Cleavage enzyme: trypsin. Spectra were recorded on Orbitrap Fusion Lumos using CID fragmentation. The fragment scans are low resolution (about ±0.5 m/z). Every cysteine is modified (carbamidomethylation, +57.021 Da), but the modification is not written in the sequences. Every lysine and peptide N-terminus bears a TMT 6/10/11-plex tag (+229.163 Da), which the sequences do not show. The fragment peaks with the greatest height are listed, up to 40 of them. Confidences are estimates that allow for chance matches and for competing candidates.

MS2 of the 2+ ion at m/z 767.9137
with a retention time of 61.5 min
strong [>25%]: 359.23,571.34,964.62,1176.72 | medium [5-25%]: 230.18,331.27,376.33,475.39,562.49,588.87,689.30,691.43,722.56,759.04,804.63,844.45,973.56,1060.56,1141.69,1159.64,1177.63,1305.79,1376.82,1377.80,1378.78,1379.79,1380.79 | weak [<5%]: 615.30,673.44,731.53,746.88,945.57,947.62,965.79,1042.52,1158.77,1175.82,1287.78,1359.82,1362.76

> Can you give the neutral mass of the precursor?
1533.813 Da = 2 × (m/z − 1.00728).

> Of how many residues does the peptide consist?
Number of residues: 9.

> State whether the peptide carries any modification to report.
None to report.

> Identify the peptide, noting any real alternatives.
EPDCLESVK (very strong, 99%)

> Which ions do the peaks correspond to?
- a1, 331.27
- b1, 359.23
- y1, 376.33
- y2, 475.39
- y3, 562.49
- b3, 571.34
- y8++, 588.87
- y4-H2O, 673.44
- y4, 691.43
- b4, 731.53
- p-H2O++, 759.04
- y5, 804.63
- b5, 844.45
- a6, 945.57
- y6-NH3, 947.62
- y6, 964.62
- y6 iso1, 965.79
- b6, 973.56
- b7-H2O, 1042.52
- b7, 1060.56
- b8-H2O, 1141.69
- y8-H2O, 1158.77
- b8, 1159.64
- y8, 1176.72
- y8 iso1, 1177.63